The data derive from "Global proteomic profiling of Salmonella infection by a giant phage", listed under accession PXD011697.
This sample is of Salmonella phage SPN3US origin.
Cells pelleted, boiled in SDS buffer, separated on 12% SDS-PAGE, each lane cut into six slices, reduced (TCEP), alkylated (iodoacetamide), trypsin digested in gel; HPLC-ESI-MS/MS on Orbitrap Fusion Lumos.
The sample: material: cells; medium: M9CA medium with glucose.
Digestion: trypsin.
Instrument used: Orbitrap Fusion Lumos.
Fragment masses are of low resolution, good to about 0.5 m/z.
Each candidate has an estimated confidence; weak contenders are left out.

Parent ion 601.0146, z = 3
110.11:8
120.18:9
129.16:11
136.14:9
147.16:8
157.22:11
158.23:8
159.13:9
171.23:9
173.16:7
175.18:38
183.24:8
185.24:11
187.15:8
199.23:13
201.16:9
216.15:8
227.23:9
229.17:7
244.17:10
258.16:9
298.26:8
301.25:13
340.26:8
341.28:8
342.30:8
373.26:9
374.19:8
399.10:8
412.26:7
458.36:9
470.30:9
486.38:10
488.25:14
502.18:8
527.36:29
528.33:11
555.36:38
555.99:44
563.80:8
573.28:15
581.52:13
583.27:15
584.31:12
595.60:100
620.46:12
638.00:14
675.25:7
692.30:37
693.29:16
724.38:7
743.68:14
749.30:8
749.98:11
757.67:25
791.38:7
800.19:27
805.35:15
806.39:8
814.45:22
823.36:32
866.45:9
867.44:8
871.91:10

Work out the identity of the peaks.
mz,ion
120.18,immonium F
129.16,a(1)
175.18,y(1)
399.10,y(7)++
412.26,y(4)-H2O
527.36,y(5)
528.33,y(5) iso1
555.36,y(10)++
638.00,b(10)++
675.25,b(5)-NH3
692.30,b(5)
693.29,b(5) iso1
757.67,b(13)++
805.35,b(6)
806.39,b(6) iso1
823.36,y(14)++

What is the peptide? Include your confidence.
#1 RFC[Carbamidomethyl]LDLLSLRPAAIR, very strong, 99%

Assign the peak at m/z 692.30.
At m/z 692.30: b(5), corresponding to the first 5 residues (RFCLD), charge 1+.

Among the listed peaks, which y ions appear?
y1, y5, y7, y10 and y14.

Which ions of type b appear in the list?
b5, b6, b10 and b13.